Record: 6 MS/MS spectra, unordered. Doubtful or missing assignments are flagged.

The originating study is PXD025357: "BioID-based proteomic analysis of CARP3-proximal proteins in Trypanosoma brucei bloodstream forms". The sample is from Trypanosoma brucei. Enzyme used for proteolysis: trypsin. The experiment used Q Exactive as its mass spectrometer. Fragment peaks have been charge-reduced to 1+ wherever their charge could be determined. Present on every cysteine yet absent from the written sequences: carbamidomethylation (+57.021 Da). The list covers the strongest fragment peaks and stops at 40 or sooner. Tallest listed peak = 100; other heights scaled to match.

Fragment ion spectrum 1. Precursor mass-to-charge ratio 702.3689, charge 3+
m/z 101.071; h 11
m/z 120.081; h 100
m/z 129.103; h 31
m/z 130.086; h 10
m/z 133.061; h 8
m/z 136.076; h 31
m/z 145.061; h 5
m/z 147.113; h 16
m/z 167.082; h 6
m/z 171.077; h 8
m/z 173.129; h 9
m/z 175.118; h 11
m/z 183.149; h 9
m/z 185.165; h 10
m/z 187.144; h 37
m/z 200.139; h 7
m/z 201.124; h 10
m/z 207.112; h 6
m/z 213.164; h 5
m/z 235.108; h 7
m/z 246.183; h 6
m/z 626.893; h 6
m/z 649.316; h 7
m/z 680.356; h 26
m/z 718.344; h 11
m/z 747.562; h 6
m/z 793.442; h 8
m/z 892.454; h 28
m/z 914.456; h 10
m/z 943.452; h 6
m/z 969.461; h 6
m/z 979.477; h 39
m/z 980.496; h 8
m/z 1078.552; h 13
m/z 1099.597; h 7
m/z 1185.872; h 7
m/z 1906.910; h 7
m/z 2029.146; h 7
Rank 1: FSPSLDAPVIVSGGW[Trp->Kynurenin]DNLVK (outside chance, 35%)
Matched peaks:
m/z 101.071; h 11; ann ?
m/z 120.081; h 100; ann imm(F)
m/z 129.103; h 31; ann y1-H2O
m/z 130.086; h 10; ann y1-NH3
m/z 133.061; h 8; ann ?
m/z 136.076; h 31; ann ?
m/z 145.061; h 5; ann internal SG
m/z 147.113; h 16; ann y1
m/z 167.082; h 6; ann ?
m/z 171.077; h 8; ann ?
m/z 173.129; h 9; ann internal SL-CO
m/z 175.118; h 11; ann ?
m/z 183.149; h 9; ann ?
m/z 185.165; h 10; ann ?
m/z 187.144; h 37; ann ?
m/z 200.139; h 7; ann ?
m/z 201.124; h 10; ann internal SL
m/z 207.112; h 6; ann a2
m/z 213.164; h 5; ann ?
m/z 235.108; h 7; ann b2
m/z 246.183; h 6; ann y2
m/z 626.893; h 6; ann ?
m/z 649.316; h 7; ann ?
m/z 680.356; h 26; ann ?
m/z 718.344; h 11; ann b7
m/z 747.562; h 6; ann ?
m/z 793.442; h 8; ann ?
m/z 892.454; h 28; ann y8
m/z 914.456; h 10; ann b9
m/z 943.452; h 6; ann ?
m/z 969.461; h 6; ann ?
m/z 979.477; h 39; ann y9
m/z 980.496; h 8; ann ?
m/z 1078.552; h 13; ann y10
m/z 1099.597; h 7; ann ?
m/z 1185.872; h 7; ann ?
m/z 1906.910; h 7; ann ?
m/z 2029.146; h 7; ann ?

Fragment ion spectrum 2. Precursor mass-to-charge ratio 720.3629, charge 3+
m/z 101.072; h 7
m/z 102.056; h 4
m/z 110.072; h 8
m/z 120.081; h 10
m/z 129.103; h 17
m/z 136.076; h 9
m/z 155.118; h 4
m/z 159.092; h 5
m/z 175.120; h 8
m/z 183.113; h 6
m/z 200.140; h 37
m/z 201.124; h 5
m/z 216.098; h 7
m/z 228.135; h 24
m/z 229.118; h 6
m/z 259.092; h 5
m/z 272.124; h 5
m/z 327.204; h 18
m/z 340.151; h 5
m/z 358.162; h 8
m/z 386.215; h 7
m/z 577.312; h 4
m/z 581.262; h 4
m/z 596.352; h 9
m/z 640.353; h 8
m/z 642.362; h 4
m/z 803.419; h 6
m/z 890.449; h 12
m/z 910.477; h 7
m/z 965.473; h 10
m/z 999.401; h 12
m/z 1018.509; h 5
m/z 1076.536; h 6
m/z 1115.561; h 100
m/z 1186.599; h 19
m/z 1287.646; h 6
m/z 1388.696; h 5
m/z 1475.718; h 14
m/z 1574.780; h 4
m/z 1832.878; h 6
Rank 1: NLVEEVSTTAPQSYGHGTLR (favoured, 75%)
Matched peaks:
m/z 101.072; h 7; ann imm(Q)
m/z 102.056; h 4; ann imm(E)
m/z 110.072; h 8; ann imm(H)
m/z 120.081; h 10; ann ?
m/z 129.103; h 17; ann ?
m/z 136.076; h 9; ann imm(Y)
m/z 155.118; h 4; ann ?
m/z 159.092; h 5; ann ?
m/z 175.120; h 8; ann y1
m/z 183.113; h 6; ann ?
m/z 200.140; h 37; ann a2
m/z 201.124; h 5; ann internal VE-CO
m/z 216.098; h 7; ann internal QS
m/z 228.135; h 24; ann b2
m/z 229.118; h 6; ann internal VE
m/z 259.092; h 5; ann internal EE
m/z 272.124; h 5; ann ?
m/z 327.204; h 18; ann b3
m/z 340.151; h 5; ann internal VEE-H2O
m/z 358.162; h 8; ann internal VEE
m/z 386.215; h 7; ann ?
m/z 577.312; h 4; ann ?
m/z 581.262; h 4; ann ?
m/z 596.352; h 9; ann ?
m/z 640.353; h 8; ann y6
m/z 642.362; h 4; ann ?
m/z 803.419; h 6; ann y7
m/z 890.449; h 12; ann y8
m/z 910.477; h 7; ann ?
m/z 965.473; h 10; ann ?
m/z 999.401; h 12; ann ?
m/z 1018.509; h 5; ann y9
m/z 1076.536; h 6; ann ?
m/z 1115.561; h 100; ann y10
m/z 1186.599; h 19; ann y11
m/z 1287.646; h 6; ann y12
m/z 1388.696; h 5; ann y13
m/z 1475.718; h 14; ann y14
m/z 1574.780; h 4; ann ?
m/z 1832.878; h 6; ann y17

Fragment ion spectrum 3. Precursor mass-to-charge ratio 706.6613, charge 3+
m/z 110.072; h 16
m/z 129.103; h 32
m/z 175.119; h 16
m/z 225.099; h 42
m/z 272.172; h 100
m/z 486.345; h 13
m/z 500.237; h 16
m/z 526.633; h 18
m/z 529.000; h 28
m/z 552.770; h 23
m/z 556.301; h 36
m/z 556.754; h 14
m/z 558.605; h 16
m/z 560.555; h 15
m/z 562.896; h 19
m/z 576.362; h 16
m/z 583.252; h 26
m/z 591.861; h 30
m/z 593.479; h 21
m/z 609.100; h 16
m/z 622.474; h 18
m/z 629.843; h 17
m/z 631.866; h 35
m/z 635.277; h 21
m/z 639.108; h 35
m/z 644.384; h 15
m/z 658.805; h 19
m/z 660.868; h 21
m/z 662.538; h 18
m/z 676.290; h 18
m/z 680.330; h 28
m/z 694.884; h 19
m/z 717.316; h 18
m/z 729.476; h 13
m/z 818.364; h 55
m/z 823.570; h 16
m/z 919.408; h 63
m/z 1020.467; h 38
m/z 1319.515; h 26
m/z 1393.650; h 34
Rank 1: SHSITTAGGQGTTTTN[Ammonia-loss]GAETSR (outside chance, 35%)
Matched peaks:
m/z 110.072; h 16; ann imm(H)
m/z 129.103; h 32; ann ?
m/z 175.119; h 16; ann y1
m/z 225.099; h 42; ann b2
m/z 272.172; h 100; ann ?
m/z 486.345; h 13; ann ?
m/z 500.237; h 16; ann ?
m/z 526.633; h 18; ann ?
m/z 529.000; h 28; ann ?
m/z 552.770; h 23; ann ?
m/z 556.301; h 36; ann ?
m/z 556.754; h 14; ann ?
m/z 558.605; h 16; ann ?
m/z 560.555; h 15; ann ?
m/z 562.896; h 19; ann ?
m/z 576.362; h 16; ann ?
m/z 583.252; h 26; ann ?
m/z 591.861; h 30; ann ?
m/z 593.479; h 21; ann ?
m/z 609.100; h 16; ann ?
m/z 622.474; h 18; ann ?
m/z 629.843; h 17; ann ?
m/z 631.866; h 35; ann ?
m/z 635.277; h 21; ann ?
m/z 639.108; h 35; ann ?
m/z 644.384; h 15; ann ?
m/z 658.805; h 19; ann ?
m/z 660.868; h 21; ann ?
m/z 662.538; h 18; ann ?
m/z 676.290; h 18; ann ?
m/z 680.330; h 28; ann b7-H2O
m/z 694.884; h 19; ann ?
m/z 717.316; h 18; ann y7
m/z 729.476; h 13; ann ?
m/z 818.364; h 55; ann y8
m/z 823.570; h 16; ann ?
m/z 919.408; h 63; ann y9
m/z 1020.467; h 38; ann y10
m/z 1319.515; h 26; ann ?
m/z 1393.650; h 34; ann ?

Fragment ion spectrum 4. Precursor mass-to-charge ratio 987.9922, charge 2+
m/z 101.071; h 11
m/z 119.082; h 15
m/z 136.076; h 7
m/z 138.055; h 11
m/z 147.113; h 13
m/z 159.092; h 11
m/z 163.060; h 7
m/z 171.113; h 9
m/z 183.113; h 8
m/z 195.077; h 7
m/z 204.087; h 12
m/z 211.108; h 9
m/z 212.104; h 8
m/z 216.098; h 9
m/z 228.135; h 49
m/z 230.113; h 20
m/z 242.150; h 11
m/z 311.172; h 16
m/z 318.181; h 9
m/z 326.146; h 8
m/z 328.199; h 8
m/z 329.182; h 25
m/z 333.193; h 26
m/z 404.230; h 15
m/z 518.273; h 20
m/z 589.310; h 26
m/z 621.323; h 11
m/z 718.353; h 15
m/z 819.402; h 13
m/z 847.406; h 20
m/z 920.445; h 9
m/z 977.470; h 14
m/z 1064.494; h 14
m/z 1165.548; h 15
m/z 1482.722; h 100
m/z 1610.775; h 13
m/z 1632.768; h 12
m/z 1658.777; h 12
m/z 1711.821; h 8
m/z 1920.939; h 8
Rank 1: AVAYYVDESQ[Deamidated]LLTTGTNK with an M+1 precursor (outside chance, 25%); or AVAYYVDESQLLTTGTNK with an M+2 precursor (outside chance, 10%)
The 1 Da shift has two readings: isotope or deamidation.
Matched peaks under the best match:
m/z 101.071; h 11; ann ?
m/z 119.082; h 15; ann ?
m/z 136.076; h 7; ann imm(Y)
m/z 138.055; h 11; ann ?
m/z 147.113; h 13; ann y1
m/z 159.092; h 11; ann ?
m/z 163.060; h 7; ann ?
m/z 171.113; h 9; ann b2
m/z 183.113; h 8; ann ?
m/z 195.077; h 7; ann ?
m/z 204.087; h 12; ann ?
m/z 211.108; h 9; ann ?
m/z 212.104; h 8; ann ?
m/z 216.098; h 9; ann ?
m/z 228.135; h 49; ann ?
m/z 230.113; h 20; ann ?
m/z 242.150; h 11; ann b3
m/z 311.172; h 16; ann ?
m/z 318.181; h 9; ann ?
m/z 326.146; h 8; ann ?
m/z 328.199; h 8; ann ?
m/z 329.182; h 25; ann ?
m/z 333.193; h 26; ann ?
m/z 404.230; h 15; ann ?
m/z 518.273; h 20; ann ?
m/z 589.310; h 26; ann ?
m/z 621.323; h 11; ann y6
m/z 718.353; h 15; ann ?
m/z 819.402; h 13; ann ?
m/z 847.406; h 20; ann ?
m/z 920.445; h 9; ann ?
m/z 977.470; h 14; ann ?
m/z 1064.494; h 14; ann ?
m/z 1165.548; h 15; ann ?
m/z 1482.722; h 100; ann ?
m/z 1610.775; h 13; ann ?
m/z 1632.768; h 12; ann ?
m/z 1658.777; h 12; ann ?
m/z 1711.821; h 8; ann ?
m/z 1920.939; h 8; ann ?

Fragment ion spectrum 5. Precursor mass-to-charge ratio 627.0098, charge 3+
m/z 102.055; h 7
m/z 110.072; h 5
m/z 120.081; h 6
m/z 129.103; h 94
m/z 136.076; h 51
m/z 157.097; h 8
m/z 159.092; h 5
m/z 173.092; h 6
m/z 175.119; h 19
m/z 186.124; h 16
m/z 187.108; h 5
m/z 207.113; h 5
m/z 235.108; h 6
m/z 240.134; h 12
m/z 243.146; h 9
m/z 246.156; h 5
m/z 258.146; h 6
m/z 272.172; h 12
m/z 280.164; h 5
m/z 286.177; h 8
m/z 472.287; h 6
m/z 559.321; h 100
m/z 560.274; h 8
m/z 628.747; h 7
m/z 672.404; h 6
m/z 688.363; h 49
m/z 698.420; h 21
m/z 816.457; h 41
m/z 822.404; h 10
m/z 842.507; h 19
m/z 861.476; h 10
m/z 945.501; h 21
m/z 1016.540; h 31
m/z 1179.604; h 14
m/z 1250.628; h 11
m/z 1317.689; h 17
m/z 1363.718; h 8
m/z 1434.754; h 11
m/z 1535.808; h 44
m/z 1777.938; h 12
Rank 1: VGGKTAIAYAEKEPSSLR with an M+2 precursor (secure, 99%)
Matched peaks:
m/z 102.055; h 7; ann imm(E)
m/z 110.072; h 5; ann ?
m/z 120.081; h 6; ann ?
m/z 129.103; h 94; ann a2
m/z 136.076; h 51; ann imm(Y)
m/z 157.097; h 8; ann b2
m/z 159.092; h 5; ann ?
m/z 173.092; h 6; ann internal TA
m/z 175.119; h 19; ann y1
m/z 186.124; h 16; ann a3
m/z 187.108; h 5; ann ?
m/z 207.113; h 5; ann internal AY-CO
m/z 235.108; h 6; ann internal AY
m/z 240.134; h 12; ann internal EK-H2O
m/z 243.146; h 9; ann internal GGK
m/z 246.156; h 5; ann ?
m/z 258.146; h 6; ann internal EK
m/z 272.172; h 12; ann ?
m/z 280.164; h 5; ann y5++
m/z 286.177; h 8; ann internal TAI
m/z 472.287; h 6; ann ?
m/z 559.321; h 100; ann y5
m/z 560.274; h 8; ann ?
m/z 628.747; h 7; ann ?
m/z 672.404; h 6; ann ?
m/z 688.363; h 49; ann y6
m/z 698.420; h 21; ann b8
m/z 816.457; h 41; ann y7
m/z 822.404; h 10; ann ?
m/z 842.507; h 19; ann ?
m/z 861.476; h 10; ann b9
m/z 945.501; h 21; ann y8
m/z 1016.540; h 31; ann y9
m/z 1179.604; h 14; ann y10
m/z 1250.628; h 11; ann y11
m/z 1317.689; h 17; ann ?
m/z 1363.718; h 8; ann y12
m/z 1434.754; h 11; ann y13
m/z 1535.808; h 44; ann y14
m/z 1777.938; h 12; ann y17

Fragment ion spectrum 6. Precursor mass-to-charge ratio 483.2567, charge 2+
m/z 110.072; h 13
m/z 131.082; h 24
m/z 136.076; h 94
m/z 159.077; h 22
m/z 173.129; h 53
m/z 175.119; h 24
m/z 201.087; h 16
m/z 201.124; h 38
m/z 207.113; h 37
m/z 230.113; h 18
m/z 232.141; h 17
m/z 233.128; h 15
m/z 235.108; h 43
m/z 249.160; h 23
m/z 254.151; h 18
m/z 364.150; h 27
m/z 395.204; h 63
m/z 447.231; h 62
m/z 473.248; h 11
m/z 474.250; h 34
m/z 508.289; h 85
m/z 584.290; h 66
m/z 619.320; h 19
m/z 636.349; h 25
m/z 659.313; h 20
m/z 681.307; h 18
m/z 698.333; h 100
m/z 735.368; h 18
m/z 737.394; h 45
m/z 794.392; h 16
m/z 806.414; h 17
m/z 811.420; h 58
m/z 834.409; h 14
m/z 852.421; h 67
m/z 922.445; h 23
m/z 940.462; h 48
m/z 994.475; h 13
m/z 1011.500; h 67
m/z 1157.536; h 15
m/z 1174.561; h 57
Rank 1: LS[Formyl]TQLYGR (favoured, 75%); or LST[Formyl]QLYGR (outside chance, 10%)
Positional isomers that this scan does not fully resolve.
Matched peaks under the best match:
m/z 110.072; h 13; ann ?
m/z 131.082; h 24; ann ?
m/z 136.076; h 94; ann imm(Y)
m/z 159.077; h 22; ann ?
m/z 173.129; h 53; ann ?
m/z 175.119; h 24; ann y1
m/z 201.087; h 16; ann ?
m/z 201.124; h 38; ann a2
m/z 207.113; h 37; ann ?
m/z 230.113; h 18; ann ?
m/z 232.141; h 17; ann y2
m/z 233.128; h 15; ann ?
m/z 235.108; h 43; ann ?
m/z 249.160; h 23; ann ?
m/z 254.151; h 18; ann ?
m/z 364.150; h 27; ann ?
m/z 395.204; h 63; ann y3
m/z 447.231; h 62; ann ?
m/z 473.248; h 11; ann ?
m/z 474.250; h 34; ann prec-H2O++
m/z 508.289; h 85; ann y4
m/z 584.290; h 66; ann ?
m/z 619.320; h 19; ann y5-NH3
m/z 636.349; h 25; ann y5
m/z 659.313; h 20; ann ?
m/z 681.307; h 18; ann ?
m/z 698.333; h 100; ann ?
m/z 735.368; h 18; ann ?
m/z 737.394; h 45; ann y6
m/z 794.392; h 16; ann ?
m/z 806.414; h 17; ann ?
m/z 811.420; h 58; ann ?
m/z 834.409; h 14; ann y7-H2O
m/z 852.421; h 67; ann y7
m/z 922.445; h 23; ann ?
m/z 940.462; h 48; ann ?
m/z 994.475; h 13; ann ?
m/z 1011.500; h 67; ann ?
m/z 1157.536; h 15; ann ?
m/z 1174.561; h 57; ann ?